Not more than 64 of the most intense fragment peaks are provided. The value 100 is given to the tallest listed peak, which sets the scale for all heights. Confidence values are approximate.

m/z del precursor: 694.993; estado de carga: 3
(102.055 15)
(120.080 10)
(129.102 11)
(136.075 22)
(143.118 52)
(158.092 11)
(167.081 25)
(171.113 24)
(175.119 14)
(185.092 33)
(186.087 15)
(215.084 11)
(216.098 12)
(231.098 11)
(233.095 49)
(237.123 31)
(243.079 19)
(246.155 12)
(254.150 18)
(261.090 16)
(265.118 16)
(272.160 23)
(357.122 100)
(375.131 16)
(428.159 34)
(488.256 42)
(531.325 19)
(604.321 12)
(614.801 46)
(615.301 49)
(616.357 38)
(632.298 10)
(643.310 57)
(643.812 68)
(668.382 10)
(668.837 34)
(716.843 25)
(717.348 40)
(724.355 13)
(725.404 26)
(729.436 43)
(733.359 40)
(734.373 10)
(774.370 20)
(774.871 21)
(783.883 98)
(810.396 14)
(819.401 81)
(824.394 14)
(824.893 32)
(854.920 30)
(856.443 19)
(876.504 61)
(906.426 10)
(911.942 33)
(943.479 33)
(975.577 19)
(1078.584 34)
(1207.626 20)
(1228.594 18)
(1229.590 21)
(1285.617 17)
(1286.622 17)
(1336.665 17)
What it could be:
1. EMNAATEEECVFLKNQAR [high, 99%]
PTMs: none; Matched intensity: 54%; Bonds covered: 15 of 17; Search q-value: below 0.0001
Marked peaks: 102.055 is a1 | 120.080 is imm F | 158.092 is y1-NH3 | 175.119 is y1 | 186.087 is int(NA) | 231.098 is int(TE) | 233.095 is a2 | 243.079 is b2-H2O | 246.155 is y2 | 261.090 is b2 | 357.122 is b3-H2O | 375.131 is b3 | 428.159 is b4-H2O | 488.256 is y4 | 604.321 is y10++ | 616.357 is y5 | 668.837 is y11++ | 724.355 is y12-H2O++ | 729.436 is y6 | 733.359 is y12++ | 774.871 is y13-H2O++ | 783.883 is y13++ | 810.396 is y14-H2O++ | 819.401 is y14++ | 854.920 is y15++ | 876.504 is y7 | 911.942 is y16++ | 975.577 is y8 | 1078.584 is y9 | 1207.626 is y10 | 1336.665 is y11

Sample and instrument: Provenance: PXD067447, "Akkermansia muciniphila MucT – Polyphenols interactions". Sample: Akkermansia muciniphila ATCC BAA-835. Sample details: strain: MucT (ATCC BAA-835); material: cells; medium: basal medium; treatment: vehicle control; time: 12 h. Enzyme: trypsin. How were the spectra acquired? On Orbitrap Exploris 480, using HCD.